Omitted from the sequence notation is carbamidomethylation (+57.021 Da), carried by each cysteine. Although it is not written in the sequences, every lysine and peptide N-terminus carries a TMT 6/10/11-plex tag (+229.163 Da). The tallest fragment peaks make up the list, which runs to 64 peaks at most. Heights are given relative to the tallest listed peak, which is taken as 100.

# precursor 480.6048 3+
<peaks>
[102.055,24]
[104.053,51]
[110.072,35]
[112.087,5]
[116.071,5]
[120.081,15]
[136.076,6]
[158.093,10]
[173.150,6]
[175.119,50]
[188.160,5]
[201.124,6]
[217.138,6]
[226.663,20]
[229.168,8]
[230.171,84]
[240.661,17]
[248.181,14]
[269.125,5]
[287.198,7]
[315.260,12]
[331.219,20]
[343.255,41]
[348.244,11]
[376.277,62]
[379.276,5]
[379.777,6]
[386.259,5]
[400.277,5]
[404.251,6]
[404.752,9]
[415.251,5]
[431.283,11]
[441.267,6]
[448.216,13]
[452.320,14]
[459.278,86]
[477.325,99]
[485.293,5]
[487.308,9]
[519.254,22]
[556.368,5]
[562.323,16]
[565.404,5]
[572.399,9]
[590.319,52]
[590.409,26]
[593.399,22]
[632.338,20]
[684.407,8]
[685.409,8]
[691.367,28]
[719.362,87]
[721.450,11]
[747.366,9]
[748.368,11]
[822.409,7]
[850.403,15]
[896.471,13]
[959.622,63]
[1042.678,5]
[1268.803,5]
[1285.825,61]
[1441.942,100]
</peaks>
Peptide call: TQMEMLTK (0.99)
Modifications: only the fixed ones | Chemical formula: C56[13C]8H112N12[15N]2O18S2 | Theoretical neutral mass: 1438.7930 Da | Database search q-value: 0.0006 | From protein: DNA repair protein RAD50 (RAD50, Q92878) | Precursor neutral mass: 1438.793 Da | Order not shown by the fragments: none
Assignments: imm. E = 102.055, imm. M = 104.053, intact tag = 230.171, y3-17^2 = 287.198, b1 = 331.219, y1 = 376.277, a2 = 431.283, b2-18 = 441.267, b2 = 459.278, y2 = 477.325, a3 = 562.323, y3-18 = 572.399, b3 = 590.319, y3 = 590.409, a4 = 691.367, b4 = 719.362, y4 = 721.450, a5 = 822.409, b5 = 850.403

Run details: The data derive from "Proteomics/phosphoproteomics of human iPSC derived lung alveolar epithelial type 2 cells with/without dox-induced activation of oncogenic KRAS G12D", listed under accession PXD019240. Material from Homo sapiens was analysed. Sample details: strain: iPSC line with NKX2-1 GFP and SFTPC tdTomato reporters; material: iPSC-derived alveolar epithelial type 2 cells; genotype: doxycycline-inducible KRAS G12D in AAVS1; extract: whole proteome; tmt mix: doxycycline vs vehicle. Cleavage enzyme: trypsin. Instrument: Q Exactive HF-X. Charge deconvolution was applied to those fragments whose charge was readable.